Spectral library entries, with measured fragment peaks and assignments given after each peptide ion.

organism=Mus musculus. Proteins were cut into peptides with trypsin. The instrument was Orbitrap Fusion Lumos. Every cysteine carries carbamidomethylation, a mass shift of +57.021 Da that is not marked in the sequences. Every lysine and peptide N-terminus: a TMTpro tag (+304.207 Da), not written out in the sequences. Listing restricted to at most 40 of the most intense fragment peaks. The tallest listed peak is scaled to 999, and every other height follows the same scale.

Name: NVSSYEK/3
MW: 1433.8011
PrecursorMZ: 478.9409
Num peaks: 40
110.071 117
119.049 52
120.081 69
136.075 738 Y immonium
175.119 109
223.107 134
230.170 203
265.118 53
305.214 370 tag ion
388.287 94
390.303 56
391.262 94 a1
418.298 116
419.257 999 b1
451.319 609 y1
490.330 159 a2
491.277 77
506.333 54
518.325 300 b2
562.351 101 y2-H2O
570.320 56
580.362 267 y2
585.372 49
587.346 198 b3-H2O
605.357 187 b3
664.395 81
674.378 268 b4-H2O
693.392 88
743.425 54 y3
798.514 50
799.520 63
800.522 184
802.527 177
851.558 68
1108.659 47
1115.658 52
1121.667 102
1123.678 52
1125.681 219
1279.799 57
P(correct): 0.99

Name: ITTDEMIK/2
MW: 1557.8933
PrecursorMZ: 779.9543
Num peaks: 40
110.071 439
120.080 290
136.075 119
156.076 62
173.149 60
175.119 135
230.170 451
232.176 126
285.134 68
305.214 563 tag ion
321.213 52
323.224 360
376.251 52
388.287 167
390.303 282 a1
418.298 409 b1
447.171 50 internal-TTDE
451.319 999 y1
463.284 53
491.278 101
519.345 108 b2
522.356 82
550.387 81
564.403 154 y2
654.340 118
695.443 118 y3
735.420 317 b4
782.399 106
824.487 105 y4
839.420 265
864.462 363 b5
938.492 200
967.505 72 a6
995.502 269 b6
1040.561 60 y6
1085.556 122
1108.585 117 b7
1141.607 116 y7
1254.688 54
1402.776 569
P(correct): 0.99

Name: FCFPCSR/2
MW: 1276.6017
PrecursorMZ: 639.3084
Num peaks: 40
110.071 266
120.080 228 F immonium
136.075 150
158.092 56 y1-NH3
159.091 51
175.119 203 y1
226.118 45
230.095 46
230.170 206
232.176 56
254.148 54
258.090 104
305.214 291 tag ion
319.193 52
320.227 113
321.209 80
323.225 256
388.287 90
390.303 55
405.156 55 y3-NH3
418.298 145
442.273 126
451.319 398
452.282 72 b1
459.201 48
502.207 180 y4-NH3
519.233 108 y4
531.382 57
564.403 102
584.318 48 a2
612.312 127 b2
666.302 50 y5
731.386 65 a3
759.380 89 b3
826.332 73 y6
1100.448 48
1103.458 76
1105.464 46
1117.472 407
1120.482 999
P(correct): 0.95

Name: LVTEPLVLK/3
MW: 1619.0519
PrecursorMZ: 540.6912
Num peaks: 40
110.071 35
120.081 109
136.076 34
175.119 37
183.149 161 internal-PL-CO
185.165 48
211.144 139 internal-PL
230.170 85
305.214 109 tag ion
310.212 35 internal-PLV
376.251 34
388.288 33
390.303 76 a1
404.282 32
418.298 342 b1
433.272 31
451.320 619 y1
517.366 266 b2
532.340 32
549.339 58
564.403 596 y2
574.388 33
600.403 270 b3-H2O
602.382 35
618.414 190 b3
663.472 227 y3
664.365 73
719.461 74 a4
729.446 189 b4-H2O
746.454 49
747.456 999 b4
759.450 75
765.412 44
776.555 42 y4
844.508 55 b5
923.565 34
924.569 107
929.597 49 a6
957.592 162 b6
1079.692 122
P(correct): 0.99

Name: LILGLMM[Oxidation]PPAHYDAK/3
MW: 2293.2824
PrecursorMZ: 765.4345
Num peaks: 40
110.071 313 H immonium
120.080 242
136.075 177 Y immonium
175.119 150
230.170 426
232.177 110
266.149 125 internal-PPA
305.214 457 tag ion
323.224 127
375.213 124
388.287 164
390.303 228 a1
403.208 144 internal-PPAH
404.283 133
418.298 706 b1
451.319 999 y1
522.356 370 y2
531.382 534 b2
550.387 117
564.403 117
580.361 111
637.383 378 y3
644.466 275 b3
651.434 124
681.299 182 internal-PPAHYD
701.487 831 b4
781.438 143
786.575 176 a5
800.446 409 y4
814.570 954 b5
937.505 354 y5
945.610 458 b6
1008.545 116 y6
1028.646 204 b7-CH4SO
1047.527 464
1092.643 107 b7
1105.592 252 y7
1202.646 889 y8
1373.814 176
2074.162 123
P(correct): 0.98